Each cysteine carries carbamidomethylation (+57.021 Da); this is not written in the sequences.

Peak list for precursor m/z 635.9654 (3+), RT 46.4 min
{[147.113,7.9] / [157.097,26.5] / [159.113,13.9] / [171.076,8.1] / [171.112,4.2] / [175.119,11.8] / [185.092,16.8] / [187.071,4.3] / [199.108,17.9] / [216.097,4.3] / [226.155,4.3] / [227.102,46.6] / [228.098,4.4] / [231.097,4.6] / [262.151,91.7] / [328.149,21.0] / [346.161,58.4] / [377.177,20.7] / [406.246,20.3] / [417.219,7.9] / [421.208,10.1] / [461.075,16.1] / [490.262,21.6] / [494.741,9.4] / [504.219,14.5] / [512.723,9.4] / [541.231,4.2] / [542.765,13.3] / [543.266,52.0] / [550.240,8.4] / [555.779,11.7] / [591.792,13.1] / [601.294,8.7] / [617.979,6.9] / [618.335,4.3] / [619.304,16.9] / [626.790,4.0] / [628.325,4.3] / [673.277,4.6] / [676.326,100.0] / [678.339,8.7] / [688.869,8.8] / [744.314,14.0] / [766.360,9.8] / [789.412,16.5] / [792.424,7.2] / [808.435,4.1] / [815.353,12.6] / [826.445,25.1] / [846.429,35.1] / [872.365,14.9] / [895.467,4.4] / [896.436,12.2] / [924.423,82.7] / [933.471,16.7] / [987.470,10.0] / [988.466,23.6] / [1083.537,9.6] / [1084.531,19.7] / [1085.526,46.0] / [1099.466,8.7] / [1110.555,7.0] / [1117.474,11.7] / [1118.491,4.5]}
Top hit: GNEKEDAAGTSGLGELN[Deamidated]SR (prob. 0.98)
Calculated monoisotopic mass: 1904.8712 Da
Mass error: +1.7 ppm
Residues whose order the peaks leave open: G1-D6
What each peak is:
676.326: y(6)
262.151: y(2)
846.429: y(8)
490.262: y(4)
377.177: y(3)
619.304: y(5)
933.471: y(9)
789.412: y(7)
872.365: b(9)
744.314: b(7)
815.353: b(8)
175.119: y(1)
1117.474: b(12)
1099.466: b(12)-H2O
601.294: y(5)-H2O
550.240: b(12)-H2O++
673.277: b(6)
541.231: b(5)-NH3

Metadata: The sample was sourced from Homo sapiens. Sample details: strain: HEK293T; material: cells. Digestion was done with trypsin. Precursor fragmentation: HCD.